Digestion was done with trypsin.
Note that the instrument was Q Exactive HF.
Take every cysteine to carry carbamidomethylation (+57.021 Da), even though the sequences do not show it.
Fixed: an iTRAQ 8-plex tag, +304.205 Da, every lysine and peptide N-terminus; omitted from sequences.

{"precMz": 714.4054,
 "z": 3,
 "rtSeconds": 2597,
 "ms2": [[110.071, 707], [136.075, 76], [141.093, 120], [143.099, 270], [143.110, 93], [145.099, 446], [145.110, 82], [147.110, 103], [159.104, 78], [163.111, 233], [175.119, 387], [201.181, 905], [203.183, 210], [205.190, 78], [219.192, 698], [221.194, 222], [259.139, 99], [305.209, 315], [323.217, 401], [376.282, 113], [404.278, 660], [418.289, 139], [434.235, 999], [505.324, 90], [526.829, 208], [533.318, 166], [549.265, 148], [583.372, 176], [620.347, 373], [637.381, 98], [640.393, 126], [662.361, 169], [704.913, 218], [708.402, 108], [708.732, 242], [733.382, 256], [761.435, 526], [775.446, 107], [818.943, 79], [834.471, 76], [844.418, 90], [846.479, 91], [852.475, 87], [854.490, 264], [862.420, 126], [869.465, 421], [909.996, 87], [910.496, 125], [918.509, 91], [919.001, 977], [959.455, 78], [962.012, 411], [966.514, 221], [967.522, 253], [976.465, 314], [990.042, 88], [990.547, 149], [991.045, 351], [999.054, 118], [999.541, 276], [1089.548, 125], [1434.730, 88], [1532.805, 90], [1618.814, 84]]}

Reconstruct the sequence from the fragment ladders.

Precursor m/z = 714.4054, charge = 3+, neutral mass = 2140.194 Da.

y series, C-terminal residue first, counted from water plus a proton (19.018):
y1 175.119: +156.101 = R
y ion 434.235: +259.116 = a gap, perhaps C(+57.02) + V, or M + Q
y ion 549.265: +115.030 = D
y ion 733.382: +184.117 = a gap, perhaps A + L/I
y ion 862.420: +129.038 = E
y ion 976.465: +114.045 = N
y ion 1089.548: +113.083 = L/I
Between the last y ion and the whole peptide (MH+): 1051.65 = a gap, not read here

b ions, from the N-terminus, starting at a proton (1.007):
b1 404.278: +403.271 = V with the terminal +304.21
b2 505.324: +101.046 = T
b3 620.347: +115.023 = D

Across the two ladders, b 620.347 to the complement of y 1089.548: 432.31 = K(+304.21)

These singly charged ions give only part of the sequence: VTDKLNE<184.117>D<259.116>R. Mass does not tell L from I, so L stands for either.

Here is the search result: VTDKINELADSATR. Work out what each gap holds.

The gap of 184.117 is LA, calculated 184.121.
The gap of 259.116 is SAT, calculated 259.117.
Calculated mass 2140.195 Da; observed 2140.194 Da.

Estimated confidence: 99%
Matched peaks:
175.12 → y(1)
259.14 → y(2)-NH3
305.21 → cleaved tag
376.28 → a(1)
404.28 → b(1)
434.24 → y(4)
505.32 → b(2)
526.83 → b(4)++
549.27 → y(5)
583.37 → b(5)++
620.35 → b(3)
640.39 → b(6)++
704.91 → b(7)++
708.40 → precursor-H2O+++
708.73 → precursor-NH3+++
733.38 → y(7)
761.44 → y(11)++
818.94 → y(12)++
844.42 → y(8)-H2O
854.49 → b(10)++
862.42 → y(8)
869.47 → y(13)++
976.47 → y(9)
1089.55 → y(10)